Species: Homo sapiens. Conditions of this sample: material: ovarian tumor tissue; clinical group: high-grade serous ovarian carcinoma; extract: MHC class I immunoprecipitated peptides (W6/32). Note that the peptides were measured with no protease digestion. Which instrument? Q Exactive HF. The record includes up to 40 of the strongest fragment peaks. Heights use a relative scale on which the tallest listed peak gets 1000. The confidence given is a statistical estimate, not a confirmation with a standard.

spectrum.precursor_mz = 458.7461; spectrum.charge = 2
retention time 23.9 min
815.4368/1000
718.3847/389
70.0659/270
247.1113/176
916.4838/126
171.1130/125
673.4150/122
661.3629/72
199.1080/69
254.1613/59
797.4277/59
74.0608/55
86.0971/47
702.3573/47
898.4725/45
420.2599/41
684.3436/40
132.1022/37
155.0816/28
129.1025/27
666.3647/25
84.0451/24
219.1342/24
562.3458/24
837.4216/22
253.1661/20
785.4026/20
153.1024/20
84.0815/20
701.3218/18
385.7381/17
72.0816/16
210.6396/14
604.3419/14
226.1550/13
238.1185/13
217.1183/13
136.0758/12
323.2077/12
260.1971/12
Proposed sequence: TPGGTRQSL, very strong
Theoretical neutral mass: 915.4774 Da | Explained intensity: 74% | Cleavages seen: 6 of 8 | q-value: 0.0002 | Organism: Homo sapiens
Peak labels:
ion	m/z
imm. P	70.07
a1	74.06
imm. Q-NH3	84.05
imm. L/I	86.10
y1	132.10
internal-PG	155.08
a2	171.11
b2	199.11
y2	219.13
b3-H2O	238.12
y5	604.34
y6	661.36
y7	718.38
y8-H2O	797.43
y8	815.44
prec	916.48